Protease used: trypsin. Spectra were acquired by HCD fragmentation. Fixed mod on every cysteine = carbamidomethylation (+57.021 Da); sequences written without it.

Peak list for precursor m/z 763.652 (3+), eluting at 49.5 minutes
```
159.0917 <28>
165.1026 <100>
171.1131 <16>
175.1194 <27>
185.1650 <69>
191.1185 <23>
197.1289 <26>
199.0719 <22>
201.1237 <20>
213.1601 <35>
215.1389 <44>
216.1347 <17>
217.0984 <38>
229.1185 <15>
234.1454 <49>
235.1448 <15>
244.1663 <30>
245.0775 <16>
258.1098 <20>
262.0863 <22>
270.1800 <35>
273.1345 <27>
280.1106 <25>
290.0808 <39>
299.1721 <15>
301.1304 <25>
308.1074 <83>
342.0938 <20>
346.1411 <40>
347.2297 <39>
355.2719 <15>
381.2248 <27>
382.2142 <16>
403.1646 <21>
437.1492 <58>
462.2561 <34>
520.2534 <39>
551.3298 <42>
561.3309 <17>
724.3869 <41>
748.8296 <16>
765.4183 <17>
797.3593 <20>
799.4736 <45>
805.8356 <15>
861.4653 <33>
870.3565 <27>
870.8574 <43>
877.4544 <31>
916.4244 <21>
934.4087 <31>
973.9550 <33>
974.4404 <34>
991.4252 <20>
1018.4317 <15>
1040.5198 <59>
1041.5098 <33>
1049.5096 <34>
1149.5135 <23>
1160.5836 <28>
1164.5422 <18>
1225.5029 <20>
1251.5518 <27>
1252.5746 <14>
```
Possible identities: {"FCEIEDDESDGMHYVDLSK": "secure"}
Modified residues: only the fixed ones
Chemical formula: C96H141N23O38S2
Monoisotopic mass: 2287.9249 Da
Cleavages seen: 11 of 18
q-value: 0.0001
Precursor neutral mass: 2287.934 Da
Order not fixed by the main ion series: F1-C2, D6-S9, G11-H13, S18-K19
What each peak is:
216.1347  y2-H2O+
234.1454  y2+
280.1106  a2+
308.1074  b2+
347.2297  y3+
403.1646  int(CEI)
437.1492  b3+
462.2561  y4+
561.3309  y5+
724.3869  y6+
805.8356  y14++
870.3565  y15++
870.8574  y15++ isotope
991.4252  y17++
1049.5096  y9+
1164.5422  y10+
Likely co-fragmented peptide: VIGIQEYDCAVYNPDGIHPK [z=3] - b2+ 213.1601, y2+ 244.1663, b3+ 270.1800, y3+ 381.2248, y5+ 551.3298, y8+ 877.4544, y9+ 1040.5198